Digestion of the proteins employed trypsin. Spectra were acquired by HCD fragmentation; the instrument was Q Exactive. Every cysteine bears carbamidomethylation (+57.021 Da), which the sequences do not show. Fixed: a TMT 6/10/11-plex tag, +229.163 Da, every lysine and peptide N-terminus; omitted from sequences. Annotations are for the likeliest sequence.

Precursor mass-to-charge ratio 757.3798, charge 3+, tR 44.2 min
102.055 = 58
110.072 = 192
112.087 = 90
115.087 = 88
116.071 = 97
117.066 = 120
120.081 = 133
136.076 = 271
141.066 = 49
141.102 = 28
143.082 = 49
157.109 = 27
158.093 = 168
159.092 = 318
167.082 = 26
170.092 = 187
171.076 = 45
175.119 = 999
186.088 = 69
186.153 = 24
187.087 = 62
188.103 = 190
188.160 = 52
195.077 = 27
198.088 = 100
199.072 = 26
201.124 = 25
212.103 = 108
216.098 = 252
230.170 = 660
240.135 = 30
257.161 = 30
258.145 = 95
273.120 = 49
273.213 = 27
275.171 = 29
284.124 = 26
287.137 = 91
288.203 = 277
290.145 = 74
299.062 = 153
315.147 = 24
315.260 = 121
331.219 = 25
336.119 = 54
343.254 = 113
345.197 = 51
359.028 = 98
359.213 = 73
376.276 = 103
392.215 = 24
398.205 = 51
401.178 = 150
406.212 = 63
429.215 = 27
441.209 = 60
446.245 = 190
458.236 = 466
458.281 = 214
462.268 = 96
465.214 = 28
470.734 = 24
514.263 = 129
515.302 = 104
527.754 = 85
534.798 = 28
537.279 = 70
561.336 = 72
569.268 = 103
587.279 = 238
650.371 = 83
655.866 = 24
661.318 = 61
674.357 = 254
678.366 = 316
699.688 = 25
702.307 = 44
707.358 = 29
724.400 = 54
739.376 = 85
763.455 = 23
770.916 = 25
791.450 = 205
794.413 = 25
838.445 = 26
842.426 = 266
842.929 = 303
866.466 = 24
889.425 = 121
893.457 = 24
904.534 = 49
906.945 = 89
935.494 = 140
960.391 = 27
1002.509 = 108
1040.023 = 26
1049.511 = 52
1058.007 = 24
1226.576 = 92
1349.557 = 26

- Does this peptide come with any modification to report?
  Yes (deamidation on Q13).

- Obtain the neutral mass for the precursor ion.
  2269.118 Da, which is the difference m/z − 1.00728 multiplied by 3.

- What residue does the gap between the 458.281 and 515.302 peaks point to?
  Gap of 57.021 observed, consistent with residue mass 57.021 for glycine (G).

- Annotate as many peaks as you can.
  imm(E) 102.055; imm(R-NH3) 112.087; imm(Y) 136.076; y1-H2O 157.109; y1-NH3 158.093; y1 175.119; whole tag 230.170; y2-NH3 273.120; int PAD 284.124; y2 290.145; a1 315.260; int DGY 336.119; b1 343.254; y4-NH3 441.209; y4 458.236; b2 458.281; b3 515.302; y5-H2O 569.268; y5 587.279; a4 650.371; b9++ 655.866; b4 678.366; y6 702.307; a5 763.455; b5 791.450; b12++ 842.426; b12++ isotope 842.929; b6 904.534; b13++ 906.945; y8 960.391; y11-NH3 1349.557

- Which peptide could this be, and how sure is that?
  IDGYIISYREEDQ(deam)PADR
How sure: near certain

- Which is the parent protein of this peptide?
  Titin (Ttn, A2ASS6), residues 20619 to 20635.

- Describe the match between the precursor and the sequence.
  The theoretical value, m/z 757.3761, yields a relative error of +4.9 ppm.

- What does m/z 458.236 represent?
  The identity of the m/z 458.236 peak is y4: the last 4 residues (PADR), charge 1+.